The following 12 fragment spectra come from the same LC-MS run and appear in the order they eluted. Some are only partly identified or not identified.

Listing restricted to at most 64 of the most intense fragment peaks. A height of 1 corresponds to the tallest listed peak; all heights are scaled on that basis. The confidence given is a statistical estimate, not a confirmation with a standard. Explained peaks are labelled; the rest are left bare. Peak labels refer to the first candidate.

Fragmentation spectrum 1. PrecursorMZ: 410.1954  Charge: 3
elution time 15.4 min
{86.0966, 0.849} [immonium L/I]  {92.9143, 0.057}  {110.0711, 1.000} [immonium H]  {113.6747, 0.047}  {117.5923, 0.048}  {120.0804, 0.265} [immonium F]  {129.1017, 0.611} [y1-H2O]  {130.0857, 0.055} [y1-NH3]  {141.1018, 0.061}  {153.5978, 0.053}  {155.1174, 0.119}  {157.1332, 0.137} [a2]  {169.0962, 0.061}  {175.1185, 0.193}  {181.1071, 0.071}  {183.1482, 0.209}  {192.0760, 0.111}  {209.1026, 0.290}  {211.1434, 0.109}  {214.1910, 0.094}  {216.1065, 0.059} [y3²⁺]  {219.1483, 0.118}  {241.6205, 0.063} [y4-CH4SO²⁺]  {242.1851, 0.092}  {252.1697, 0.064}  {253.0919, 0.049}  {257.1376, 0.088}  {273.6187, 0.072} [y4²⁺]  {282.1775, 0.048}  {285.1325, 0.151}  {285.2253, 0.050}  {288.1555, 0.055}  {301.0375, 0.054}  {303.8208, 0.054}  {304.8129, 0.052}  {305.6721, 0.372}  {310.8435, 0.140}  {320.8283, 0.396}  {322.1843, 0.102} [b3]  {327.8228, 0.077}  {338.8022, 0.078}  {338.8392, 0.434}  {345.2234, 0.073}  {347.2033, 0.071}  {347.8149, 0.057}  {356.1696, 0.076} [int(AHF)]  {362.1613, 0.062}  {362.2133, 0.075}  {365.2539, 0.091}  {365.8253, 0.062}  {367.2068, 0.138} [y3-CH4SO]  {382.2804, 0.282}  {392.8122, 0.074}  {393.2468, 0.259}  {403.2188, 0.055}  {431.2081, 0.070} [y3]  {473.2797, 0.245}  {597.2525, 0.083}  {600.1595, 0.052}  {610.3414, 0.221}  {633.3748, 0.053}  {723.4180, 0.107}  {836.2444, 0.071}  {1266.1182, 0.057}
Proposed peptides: {"LAHFVDDHM(+15.99)K": "80%", "other": "20%"}

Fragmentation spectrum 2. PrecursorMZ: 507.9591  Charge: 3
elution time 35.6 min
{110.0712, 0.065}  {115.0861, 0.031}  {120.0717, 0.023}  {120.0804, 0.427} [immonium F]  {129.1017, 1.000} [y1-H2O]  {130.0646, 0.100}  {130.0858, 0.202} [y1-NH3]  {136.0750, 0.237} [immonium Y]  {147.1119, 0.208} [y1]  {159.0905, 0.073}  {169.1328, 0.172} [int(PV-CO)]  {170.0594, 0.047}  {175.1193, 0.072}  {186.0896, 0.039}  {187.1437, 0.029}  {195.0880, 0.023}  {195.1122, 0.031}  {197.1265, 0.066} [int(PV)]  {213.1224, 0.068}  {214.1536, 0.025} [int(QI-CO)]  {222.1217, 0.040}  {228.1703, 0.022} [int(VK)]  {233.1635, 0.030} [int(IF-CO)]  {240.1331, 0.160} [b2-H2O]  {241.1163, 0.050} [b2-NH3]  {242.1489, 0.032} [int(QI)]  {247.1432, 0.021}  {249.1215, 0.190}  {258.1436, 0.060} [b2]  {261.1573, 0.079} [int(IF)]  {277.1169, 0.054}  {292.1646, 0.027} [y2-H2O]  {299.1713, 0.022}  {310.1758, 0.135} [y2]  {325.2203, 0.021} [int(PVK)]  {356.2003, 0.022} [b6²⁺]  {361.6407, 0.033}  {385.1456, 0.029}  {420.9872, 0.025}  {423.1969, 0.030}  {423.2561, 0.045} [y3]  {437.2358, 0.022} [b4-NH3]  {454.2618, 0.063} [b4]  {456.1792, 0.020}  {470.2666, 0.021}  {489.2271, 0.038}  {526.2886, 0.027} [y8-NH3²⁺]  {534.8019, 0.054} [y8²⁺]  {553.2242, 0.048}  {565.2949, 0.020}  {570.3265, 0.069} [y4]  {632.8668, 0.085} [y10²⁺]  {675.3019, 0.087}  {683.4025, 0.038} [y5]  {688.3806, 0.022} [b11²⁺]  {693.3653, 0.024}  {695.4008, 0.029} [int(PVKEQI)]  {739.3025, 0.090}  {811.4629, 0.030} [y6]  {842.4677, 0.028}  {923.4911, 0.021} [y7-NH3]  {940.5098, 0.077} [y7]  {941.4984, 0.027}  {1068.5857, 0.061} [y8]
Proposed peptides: {"KEPVKEQIFLYK": "99%"}
Calculated monoisotopic mass: 1520.8603 Da | Mass error: -3.1 ppm | Residues the ladder does not order: K1-E2, P3-V4

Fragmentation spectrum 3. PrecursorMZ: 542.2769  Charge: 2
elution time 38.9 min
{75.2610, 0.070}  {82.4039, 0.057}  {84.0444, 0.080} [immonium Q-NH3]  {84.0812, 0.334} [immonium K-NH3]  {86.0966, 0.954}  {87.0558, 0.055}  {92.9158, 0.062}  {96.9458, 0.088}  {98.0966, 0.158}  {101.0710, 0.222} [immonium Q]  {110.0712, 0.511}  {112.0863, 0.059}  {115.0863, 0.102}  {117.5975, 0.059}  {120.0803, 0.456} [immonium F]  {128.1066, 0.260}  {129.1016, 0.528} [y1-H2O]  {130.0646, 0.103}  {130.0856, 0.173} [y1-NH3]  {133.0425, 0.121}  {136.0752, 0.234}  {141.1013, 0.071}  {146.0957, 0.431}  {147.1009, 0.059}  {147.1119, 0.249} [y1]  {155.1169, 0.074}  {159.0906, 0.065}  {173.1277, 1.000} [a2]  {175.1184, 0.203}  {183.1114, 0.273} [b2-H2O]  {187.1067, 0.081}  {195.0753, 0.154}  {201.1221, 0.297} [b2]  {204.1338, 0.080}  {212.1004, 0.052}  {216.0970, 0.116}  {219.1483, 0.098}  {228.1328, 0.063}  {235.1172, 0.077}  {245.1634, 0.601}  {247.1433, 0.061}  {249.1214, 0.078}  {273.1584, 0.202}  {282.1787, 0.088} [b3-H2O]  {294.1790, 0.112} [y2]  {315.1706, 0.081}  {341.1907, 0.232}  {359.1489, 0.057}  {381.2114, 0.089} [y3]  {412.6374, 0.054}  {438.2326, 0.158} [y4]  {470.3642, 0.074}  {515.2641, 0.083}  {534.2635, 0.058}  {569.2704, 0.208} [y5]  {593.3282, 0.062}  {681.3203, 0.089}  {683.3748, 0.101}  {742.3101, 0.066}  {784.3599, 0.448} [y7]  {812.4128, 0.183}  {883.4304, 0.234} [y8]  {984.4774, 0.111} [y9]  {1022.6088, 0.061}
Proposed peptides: {"VTVSQMGSFK": "99%"}
Calculated monoisotopic mass: 1082.5430 Da | Mass error: -3.5 ppm | Residues the ladder does not order: S4-Q5

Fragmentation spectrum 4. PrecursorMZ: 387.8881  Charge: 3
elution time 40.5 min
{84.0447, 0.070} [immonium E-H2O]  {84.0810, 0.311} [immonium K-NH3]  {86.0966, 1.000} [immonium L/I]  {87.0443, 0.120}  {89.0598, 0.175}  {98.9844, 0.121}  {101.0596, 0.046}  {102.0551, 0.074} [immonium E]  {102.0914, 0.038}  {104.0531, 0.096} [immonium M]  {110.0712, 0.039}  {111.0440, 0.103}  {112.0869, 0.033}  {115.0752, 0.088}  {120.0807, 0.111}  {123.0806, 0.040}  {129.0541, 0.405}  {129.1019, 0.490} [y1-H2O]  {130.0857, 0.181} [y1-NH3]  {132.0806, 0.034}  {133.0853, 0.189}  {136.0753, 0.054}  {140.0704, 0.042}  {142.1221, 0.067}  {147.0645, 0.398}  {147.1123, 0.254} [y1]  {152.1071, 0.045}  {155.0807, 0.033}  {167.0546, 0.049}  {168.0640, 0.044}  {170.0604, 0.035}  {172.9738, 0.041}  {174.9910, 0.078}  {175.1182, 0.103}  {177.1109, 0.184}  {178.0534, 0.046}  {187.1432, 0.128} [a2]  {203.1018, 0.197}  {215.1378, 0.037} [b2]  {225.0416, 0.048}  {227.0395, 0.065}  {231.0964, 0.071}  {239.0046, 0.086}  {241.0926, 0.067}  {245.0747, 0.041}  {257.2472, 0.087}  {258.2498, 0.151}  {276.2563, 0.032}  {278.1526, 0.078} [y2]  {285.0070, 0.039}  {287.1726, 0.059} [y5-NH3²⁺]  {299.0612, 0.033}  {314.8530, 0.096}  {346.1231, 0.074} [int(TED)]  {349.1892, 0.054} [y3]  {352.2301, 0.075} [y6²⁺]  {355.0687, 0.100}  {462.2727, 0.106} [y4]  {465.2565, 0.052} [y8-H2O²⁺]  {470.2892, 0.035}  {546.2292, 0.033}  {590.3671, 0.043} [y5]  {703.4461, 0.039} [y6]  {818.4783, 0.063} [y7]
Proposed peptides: {"LTEDLKLAMK": "99%"}
Calculated monoisotopic mass: 1160.6475 Da | Mass error: -4.3 ppm | Residues the ladder does not order: L1-T2

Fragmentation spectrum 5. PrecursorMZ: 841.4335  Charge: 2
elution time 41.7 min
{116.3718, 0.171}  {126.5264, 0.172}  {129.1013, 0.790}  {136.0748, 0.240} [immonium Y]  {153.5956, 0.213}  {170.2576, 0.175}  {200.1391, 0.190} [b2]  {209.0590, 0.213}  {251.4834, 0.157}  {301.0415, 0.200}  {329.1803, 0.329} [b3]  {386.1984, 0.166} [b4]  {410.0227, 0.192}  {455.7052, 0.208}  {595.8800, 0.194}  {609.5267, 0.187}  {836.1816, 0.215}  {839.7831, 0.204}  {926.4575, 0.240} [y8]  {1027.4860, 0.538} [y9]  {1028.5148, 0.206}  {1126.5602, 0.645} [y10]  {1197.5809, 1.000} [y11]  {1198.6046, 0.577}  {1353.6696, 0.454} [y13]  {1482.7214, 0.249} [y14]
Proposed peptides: {"KAEGVAVTQFNYAGAR": "90%"}
Calculated monoisotopic mass: 1680.8584 Da | Mass error: -3.5 ppm | Residues the ladder does not order: K1-A2, Q9-R16

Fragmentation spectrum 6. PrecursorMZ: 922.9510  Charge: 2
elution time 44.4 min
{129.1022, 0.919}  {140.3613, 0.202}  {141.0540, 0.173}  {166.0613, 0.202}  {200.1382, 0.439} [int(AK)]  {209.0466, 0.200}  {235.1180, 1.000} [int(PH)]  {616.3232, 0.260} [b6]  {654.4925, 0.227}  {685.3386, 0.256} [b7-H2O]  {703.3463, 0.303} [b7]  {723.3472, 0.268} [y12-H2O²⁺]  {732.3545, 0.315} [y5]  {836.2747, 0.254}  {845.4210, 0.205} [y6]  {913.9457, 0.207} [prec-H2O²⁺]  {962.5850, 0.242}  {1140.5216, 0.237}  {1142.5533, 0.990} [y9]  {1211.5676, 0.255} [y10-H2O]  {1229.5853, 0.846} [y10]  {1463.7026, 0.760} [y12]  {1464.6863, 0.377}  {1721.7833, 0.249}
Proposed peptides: {"(-17.03)-QAAKPHSPAELEQWNR": "90%"}
Calculated monoisotopic mass: 1843.8965 Da | Mass error: -4.9 ppm | Residues the ladder does not order: Q1-K4, P5-H6, P8-E10, E12-R16

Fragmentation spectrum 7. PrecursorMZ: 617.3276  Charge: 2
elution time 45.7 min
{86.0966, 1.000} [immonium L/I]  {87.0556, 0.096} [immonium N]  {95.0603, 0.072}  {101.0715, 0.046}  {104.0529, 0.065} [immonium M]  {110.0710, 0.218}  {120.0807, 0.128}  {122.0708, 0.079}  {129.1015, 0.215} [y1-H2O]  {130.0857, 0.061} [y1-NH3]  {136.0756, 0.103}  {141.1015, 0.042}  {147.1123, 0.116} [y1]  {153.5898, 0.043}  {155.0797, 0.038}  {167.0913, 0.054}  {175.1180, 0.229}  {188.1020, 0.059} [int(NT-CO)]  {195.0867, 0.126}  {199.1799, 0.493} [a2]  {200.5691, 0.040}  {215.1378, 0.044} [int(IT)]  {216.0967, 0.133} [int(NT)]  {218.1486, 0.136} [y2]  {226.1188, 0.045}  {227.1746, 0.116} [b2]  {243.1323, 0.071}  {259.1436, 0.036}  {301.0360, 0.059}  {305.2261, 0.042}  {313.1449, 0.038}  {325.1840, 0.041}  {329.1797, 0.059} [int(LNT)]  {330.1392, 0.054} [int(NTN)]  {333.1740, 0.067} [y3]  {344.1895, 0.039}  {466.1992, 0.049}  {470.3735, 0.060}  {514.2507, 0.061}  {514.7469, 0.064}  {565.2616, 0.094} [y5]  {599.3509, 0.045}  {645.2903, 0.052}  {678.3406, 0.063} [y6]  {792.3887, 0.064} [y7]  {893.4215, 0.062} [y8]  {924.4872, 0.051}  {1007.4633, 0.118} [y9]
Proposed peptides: {"LLNTNITMDAK": "99%"}
Calculated monoisotopic mass: 1232.6435 Da | Mass error: -2.3 ppm | Residues the ladder does not order: T7-M8

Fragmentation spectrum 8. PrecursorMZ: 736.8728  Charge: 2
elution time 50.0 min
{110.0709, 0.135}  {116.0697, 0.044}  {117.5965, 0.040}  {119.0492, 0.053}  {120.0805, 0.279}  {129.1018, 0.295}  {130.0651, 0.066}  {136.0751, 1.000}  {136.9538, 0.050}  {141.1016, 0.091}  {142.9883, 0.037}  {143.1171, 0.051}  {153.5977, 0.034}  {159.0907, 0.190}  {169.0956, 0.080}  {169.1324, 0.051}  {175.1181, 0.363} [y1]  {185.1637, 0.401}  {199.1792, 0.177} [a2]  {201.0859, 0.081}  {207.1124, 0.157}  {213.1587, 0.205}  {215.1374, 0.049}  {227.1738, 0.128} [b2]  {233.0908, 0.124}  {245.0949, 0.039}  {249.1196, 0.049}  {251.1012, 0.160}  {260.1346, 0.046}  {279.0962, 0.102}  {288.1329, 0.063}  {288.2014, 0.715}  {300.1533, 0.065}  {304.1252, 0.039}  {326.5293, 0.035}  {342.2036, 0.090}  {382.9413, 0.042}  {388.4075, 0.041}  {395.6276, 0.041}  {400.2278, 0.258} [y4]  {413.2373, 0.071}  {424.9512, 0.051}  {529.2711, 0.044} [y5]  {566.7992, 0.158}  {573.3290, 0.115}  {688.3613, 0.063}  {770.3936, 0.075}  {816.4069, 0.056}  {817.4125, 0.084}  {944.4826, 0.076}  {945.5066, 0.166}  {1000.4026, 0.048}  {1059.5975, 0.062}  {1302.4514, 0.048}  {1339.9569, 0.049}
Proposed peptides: {"ILEEAM(+15.99)QLEPGAR": "90%"}
Calculated monoisotopic mass: 1471.7341 Da | Mass error: -2.1 ppm | Residues the ladder does not order: E3-L8, P10-A12

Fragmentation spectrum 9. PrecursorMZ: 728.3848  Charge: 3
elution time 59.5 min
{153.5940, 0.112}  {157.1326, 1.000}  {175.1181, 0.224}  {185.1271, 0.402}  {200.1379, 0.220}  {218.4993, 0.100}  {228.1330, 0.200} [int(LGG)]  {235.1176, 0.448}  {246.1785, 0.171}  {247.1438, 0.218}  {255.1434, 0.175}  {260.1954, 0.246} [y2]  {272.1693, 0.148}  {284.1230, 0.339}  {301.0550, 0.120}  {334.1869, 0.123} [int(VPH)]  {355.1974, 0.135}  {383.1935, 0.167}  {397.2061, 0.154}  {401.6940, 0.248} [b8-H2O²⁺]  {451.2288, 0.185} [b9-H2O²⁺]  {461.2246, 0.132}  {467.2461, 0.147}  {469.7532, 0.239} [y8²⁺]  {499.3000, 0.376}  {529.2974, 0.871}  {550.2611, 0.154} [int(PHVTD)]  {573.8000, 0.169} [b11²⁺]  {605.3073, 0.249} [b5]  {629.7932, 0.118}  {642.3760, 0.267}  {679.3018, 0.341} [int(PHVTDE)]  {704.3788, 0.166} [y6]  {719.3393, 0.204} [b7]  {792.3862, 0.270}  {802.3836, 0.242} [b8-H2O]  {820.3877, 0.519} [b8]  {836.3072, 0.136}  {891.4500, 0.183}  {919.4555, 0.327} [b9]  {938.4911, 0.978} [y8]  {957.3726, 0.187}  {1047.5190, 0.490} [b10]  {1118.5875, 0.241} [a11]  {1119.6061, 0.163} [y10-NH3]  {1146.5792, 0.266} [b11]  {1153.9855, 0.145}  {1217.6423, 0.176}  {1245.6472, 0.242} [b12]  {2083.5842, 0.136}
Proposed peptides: {"RGDYLGGTVQVVPHVTDEIK": "90%"}
Calculated monoisotopic mass: 2182.1382 Da | Mass error: -2.6 ppm | Residues the ladder does not order: R1-L5, P13-H14, V15-E18, I19-K20

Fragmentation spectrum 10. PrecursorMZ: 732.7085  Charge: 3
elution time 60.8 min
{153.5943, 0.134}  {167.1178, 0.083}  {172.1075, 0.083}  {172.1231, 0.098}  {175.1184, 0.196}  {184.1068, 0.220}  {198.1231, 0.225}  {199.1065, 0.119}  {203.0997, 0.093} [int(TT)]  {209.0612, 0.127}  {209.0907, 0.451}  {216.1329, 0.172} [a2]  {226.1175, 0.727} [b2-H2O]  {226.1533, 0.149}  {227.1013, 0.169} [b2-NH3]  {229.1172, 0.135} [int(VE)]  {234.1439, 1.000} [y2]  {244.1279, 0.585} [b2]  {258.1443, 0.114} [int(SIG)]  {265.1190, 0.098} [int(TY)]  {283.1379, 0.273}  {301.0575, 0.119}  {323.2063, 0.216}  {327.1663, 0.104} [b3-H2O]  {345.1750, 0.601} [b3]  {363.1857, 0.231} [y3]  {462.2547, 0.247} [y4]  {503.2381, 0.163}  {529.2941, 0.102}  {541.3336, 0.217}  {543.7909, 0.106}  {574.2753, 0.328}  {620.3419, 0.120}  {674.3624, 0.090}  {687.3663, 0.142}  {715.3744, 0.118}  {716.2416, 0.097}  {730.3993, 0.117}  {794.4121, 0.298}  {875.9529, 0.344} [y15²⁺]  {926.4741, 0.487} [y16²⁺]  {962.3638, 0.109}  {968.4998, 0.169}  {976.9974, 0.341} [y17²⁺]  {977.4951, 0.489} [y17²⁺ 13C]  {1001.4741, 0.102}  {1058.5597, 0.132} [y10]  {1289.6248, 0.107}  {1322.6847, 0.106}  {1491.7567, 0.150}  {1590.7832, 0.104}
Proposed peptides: {"DKTTYEIMRPESIGLVESK": "90%"}
Calculated monoisotopic mass: 2195.1144 Da | Mass error: -4.9 ppm | Residues the ladder does not order: D1-K2, Y5-R9, P10-L15, S18-K19

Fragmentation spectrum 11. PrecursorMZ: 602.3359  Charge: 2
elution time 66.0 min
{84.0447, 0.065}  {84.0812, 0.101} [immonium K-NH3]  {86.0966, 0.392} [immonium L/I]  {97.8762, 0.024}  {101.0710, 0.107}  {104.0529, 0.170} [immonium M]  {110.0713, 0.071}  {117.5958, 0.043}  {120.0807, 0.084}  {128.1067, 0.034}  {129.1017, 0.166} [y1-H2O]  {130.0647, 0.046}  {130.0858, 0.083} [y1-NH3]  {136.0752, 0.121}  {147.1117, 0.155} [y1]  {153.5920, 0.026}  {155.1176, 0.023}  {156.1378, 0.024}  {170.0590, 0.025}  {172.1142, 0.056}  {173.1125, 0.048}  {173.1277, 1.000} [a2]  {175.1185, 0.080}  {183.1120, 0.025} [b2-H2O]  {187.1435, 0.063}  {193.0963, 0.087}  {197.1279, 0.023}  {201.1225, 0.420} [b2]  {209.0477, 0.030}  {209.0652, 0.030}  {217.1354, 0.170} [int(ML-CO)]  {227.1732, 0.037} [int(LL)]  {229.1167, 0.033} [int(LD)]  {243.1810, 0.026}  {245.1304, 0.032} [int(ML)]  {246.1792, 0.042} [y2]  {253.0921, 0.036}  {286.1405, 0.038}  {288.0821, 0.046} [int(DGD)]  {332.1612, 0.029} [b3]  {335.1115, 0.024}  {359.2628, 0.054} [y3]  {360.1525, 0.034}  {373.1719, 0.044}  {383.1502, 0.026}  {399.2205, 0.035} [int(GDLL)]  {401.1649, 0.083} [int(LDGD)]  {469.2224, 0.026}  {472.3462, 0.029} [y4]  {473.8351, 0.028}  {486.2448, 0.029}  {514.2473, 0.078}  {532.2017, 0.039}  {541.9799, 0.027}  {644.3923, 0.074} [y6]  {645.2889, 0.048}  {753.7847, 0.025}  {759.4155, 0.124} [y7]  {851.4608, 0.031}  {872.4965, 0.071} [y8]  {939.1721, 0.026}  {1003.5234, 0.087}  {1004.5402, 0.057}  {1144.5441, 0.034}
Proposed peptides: {"TVMLDGDLLVK": "99%"}
Calculated monoisotopic mass: 1202.6581 Da | Mass error: -0.7 ppm | Residues the ladder does not order: T1-V2, G6-D7

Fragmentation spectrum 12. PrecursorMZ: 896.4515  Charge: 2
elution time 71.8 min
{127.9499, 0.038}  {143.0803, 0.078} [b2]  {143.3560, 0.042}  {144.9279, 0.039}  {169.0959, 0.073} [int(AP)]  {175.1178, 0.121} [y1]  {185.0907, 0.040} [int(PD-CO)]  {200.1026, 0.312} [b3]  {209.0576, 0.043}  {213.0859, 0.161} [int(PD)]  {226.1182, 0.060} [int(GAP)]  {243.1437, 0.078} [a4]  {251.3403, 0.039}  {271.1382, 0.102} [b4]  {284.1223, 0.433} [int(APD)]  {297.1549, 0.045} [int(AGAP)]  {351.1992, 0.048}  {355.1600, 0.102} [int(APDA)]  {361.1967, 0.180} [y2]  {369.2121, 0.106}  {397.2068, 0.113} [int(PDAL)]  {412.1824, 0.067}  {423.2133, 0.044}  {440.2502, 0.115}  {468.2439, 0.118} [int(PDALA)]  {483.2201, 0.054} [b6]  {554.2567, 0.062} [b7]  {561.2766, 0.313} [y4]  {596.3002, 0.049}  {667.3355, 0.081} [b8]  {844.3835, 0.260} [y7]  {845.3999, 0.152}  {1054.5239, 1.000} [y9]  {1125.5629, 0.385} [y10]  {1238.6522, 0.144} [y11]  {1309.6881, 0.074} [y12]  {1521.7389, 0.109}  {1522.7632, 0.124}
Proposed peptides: {"AAGAPDALAPIPADAEWR": "99%"}
Calculated monoisotopic mass: 1790.8951 Da | Mass error: -3.7 ppm | Residues the ladder does not order: P5-D6, P10-I11, P12-D14, A15-E16

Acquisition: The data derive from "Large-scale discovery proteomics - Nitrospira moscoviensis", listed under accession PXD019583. In terms of species, the sample is from Nitrospira moscoviensis. Experimental condition: run type: fraction series; strain: M-1; genome: NZ_CP011801.1; material: cells; medium: NOB mineral salts medium with nitrite; setting: membrane bioreactor, steady state; extract: soluble protein fraction, high pH reversed-phase fractionated; fraction: high pH fraction 4. Digestion enzyme: trypsin. The peptides were measured on Q Exactive.